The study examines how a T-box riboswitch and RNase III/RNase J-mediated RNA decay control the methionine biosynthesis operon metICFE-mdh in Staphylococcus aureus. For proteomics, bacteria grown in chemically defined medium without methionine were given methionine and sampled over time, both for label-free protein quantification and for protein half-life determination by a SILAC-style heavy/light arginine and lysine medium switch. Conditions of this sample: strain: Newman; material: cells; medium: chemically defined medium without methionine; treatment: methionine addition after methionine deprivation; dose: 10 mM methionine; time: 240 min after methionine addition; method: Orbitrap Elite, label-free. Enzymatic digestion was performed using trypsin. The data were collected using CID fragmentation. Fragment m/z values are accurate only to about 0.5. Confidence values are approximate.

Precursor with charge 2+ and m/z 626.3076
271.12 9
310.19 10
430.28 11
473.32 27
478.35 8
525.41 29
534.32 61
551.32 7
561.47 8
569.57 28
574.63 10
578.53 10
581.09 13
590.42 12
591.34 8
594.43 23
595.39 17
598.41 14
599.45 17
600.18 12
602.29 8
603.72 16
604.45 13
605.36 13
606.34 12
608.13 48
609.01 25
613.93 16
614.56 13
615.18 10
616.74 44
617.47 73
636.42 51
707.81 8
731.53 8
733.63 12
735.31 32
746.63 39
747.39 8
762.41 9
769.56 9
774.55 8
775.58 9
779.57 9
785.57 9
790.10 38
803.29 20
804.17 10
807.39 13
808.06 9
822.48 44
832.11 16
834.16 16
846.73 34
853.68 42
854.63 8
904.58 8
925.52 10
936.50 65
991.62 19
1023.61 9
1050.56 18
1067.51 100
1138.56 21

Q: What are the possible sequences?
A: LAMNSVYYYK (0.99)

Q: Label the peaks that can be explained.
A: 310.19 -> y2, 430.28 -> b4, 473.32 -> y3, 534.32 -> y8++, 598.41 -> b6-H2O, 617.47 -> prec-H2O++, 636.42 -> y4, 735.31 -> y5, 762.41 -> b7-NH3, 779.57 -> b7, 822.48 -> y6, 925.52 -> b8-NH3, 936.50 -> y7, 1050.56 -> y8-NH3, 1067.51 -> y8, 1138.56 -> y9